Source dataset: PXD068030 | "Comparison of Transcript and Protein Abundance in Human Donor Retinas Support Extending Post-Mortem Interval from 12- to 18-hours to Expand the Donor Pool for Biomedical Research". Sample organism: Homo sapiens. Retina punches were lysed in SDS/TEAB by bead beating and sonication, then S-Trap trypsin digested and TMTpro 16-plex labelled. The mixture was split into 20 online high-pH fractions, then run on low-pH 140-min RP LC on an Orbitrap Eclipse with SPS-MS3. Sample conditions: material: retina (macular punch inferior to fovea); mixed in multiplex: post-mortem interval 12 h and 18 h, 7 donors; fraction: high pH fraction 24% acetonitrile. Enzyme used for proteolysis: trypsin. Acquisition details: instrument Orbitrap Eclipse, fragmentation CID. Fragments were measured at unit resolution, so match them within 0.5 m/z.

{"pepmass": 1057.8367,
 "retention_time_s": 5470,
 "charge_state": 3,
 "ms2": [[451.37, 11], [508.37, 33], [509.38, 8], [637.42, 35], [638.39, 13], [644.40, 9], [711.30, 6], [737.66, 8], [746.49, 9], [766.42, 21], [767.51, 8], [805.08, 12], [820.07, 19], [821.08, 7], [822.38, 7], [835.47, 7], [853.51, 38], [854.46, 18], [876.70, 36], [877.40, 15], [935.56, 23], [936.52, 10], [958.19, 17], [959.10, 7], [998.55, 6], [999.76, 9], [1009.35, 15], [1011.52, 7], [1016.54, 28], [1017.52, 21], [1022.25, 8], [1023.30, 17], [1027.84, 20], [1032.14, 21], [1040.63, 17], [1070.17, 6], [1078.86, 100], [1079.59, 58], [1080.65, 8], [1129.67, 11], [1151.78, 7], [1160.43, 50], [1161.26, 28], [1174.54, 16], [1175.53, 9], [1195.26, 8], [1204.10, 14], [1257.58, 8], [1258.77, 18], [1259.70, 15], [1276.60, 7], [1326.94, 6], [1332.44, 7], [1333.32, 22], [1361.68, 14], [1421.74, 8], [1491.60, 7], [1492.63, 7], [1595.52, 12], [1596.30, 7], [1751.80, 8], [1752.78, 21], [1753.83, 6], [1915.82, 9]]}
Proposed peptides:
- [TMTpro]-ESC[Carbamidomethyl]SENYTTDFIYQLYSEEGK[TMTpro]: 0.99
Chemical formula: C127[13C]14H209N27[15N]4O49S; Calculated mass: 3170.4887 Da; Mass error: -0.1 ppm; Cleavages seen: 13 of 20; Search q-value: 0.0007; Organism: Homo sapiens; Cleavage: one end was not made by the enzyme
Peak labels: 451.37 -> y1, 508.37 -> y2, 509.38 -> y2 isotope, 637.42 -> y3, 638.39 -> y3 isotope, 746.49 -> b10²⁺, 766.42 -> y4, 820.07 -> b11²⁺, 835.47 -> y5-H2O, 853.51 -> y5, 854.46 -> y5 isotope, 876.70 -> b12²⁺, 958.19 -> b13²⁺, 998.55 -> y6-H2O, 999.76 -> y14²⁺, 1011.52 -> b6, 1016.54 -> y6, 1017.52 -> y6 isotope, 1022.25 -> b14²⁺, 1078.86 -> b15²⁺, 1129.67 -> y7, 1160.43 -> b16²⁺, 1174.54 -> b7, 1175.53 -> b7 isotope, 1491.60 -> b10, 1492.63 -> b10 isotope, 1751.80 -> b12